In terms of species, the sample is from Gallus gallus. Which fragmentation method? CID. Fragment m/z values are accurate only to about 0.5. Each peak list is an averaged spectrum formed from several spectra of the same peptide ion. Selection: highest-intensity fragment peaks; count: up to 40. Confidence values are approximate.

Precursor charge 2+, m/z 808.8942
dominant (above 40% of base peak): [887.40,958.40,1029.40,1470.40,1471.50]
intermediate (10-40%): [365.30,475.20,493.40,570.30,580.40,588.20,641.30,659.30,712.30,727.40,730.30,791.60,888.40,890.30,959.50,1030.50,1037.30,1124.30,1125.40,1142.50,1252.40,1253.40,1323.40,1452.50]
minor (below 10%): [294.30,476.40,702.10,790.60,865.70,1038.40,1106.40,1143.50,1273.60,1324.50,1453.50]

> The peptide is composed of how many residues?
Residue count: 14.

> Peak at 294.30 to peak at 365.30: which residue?
A difference of 71.00 is observed; it matches alanine (A), residue mass 71.04.

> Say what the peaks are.
294.30: y2 +FK
365.30: y3 +A
493.40: y4 +Q
580.40: y5 +S
727.40: y6 +F
887.40: y7 +C(cam)
958.40: y8 +A
1029.40: y9 +A
1142.50: y10 +I
1273.60: y11 +M
702.10: y12^2 +E
588.20: b5
659.30: b6 +A
730.30: b7 +A
890.30: b8 +C(cam)
1037.30: b9 +F
1124.30: b10 +S
1252.40: b11 +Q
1323.40: b12 +A
1470.40: b13 +F
570.30: b5-H2O
641.30: b6-H2O
712.30: b7-H2O
1106.40: b10-H2O
1452.50: b13-H2O
475.20: b4 or y4-H2O
888.40: y7 M+1
959.50: y8 M+1
1030.50: y9 M+1
1038.40: b9 M+1
1125.40: b10 M+1
1143.50: y10 M+1
1253.40: b11 M+1
1324.50: b12 M+1
1453.50: b13-H2O M+1
1471.50: b13 M+1

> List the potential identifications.
LTEMIAAC(cam)FSQAFK (confident)

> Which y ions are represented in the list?
y2, y3, y4, y5, y6, y7, y8, y9, y10, y11 and y12.